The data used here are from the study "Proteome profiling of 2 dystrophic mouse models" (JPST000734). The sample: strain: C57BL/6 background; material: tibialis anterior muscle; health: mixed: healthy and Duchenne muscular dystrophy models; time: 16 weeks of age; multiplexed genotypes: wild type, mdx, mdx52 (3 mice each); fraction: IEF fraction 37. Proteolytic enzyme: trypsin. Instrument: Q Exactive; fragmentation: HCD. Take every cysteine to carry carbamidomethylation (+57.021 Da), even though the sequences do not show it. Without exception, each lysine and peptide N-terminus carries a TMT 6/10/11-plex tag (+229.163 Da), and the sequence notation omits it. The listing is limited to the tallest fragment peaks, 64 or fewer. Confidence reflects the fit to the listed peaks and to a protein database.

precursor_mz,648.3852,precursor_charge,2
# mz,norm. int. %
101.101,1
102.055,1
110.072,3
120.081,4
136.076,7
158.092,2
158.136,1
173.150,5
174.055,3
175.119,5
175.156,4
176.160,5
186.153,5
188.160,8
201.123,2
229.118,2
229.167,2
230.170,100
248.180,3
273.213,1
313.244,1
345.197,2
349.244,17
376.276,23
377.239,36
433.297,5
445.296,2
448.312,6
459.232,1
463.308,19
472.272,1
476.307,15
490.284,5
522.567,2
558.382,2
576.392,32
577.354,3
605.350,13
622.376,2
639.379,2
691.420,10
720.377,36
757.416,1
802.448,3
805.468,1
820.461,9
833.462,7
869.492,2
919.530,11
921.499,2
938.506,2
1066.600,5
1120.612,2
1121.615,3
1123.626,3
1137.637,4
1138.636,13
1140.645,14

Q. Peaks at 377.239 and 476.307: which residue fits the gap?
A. Observed difference: 99.068. Matching residue: valine (V). Residue mass: 99.068.

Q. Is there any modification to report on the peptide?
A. Yes - deamidation on Q3.

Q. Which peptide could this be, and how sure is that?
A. FVQ[Deamidated]DLSK (prob. 0.99)

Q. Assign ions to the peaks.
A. Imm-F (120.081), int LS (201.123), int VQ[Deamidated] (229.118), tag ion (230.170), a1 (349.244), y1 (376.276), b1 (377.239), y2-H2O (445.296), a2 (448.312), y2 (463.308), b2 (476.307), y3-H2O (558.382), y3 (576.392), a3 (577.354), b3 (605.350), precursor-H2O++ (639.379), y4 (691.420), b4 (720.377), y5-H2O (802.448), a5 (805.468), y5 (820.461), b5 (833.462), y6 (919.530)

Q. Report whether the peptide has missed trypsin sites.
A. No missed sites.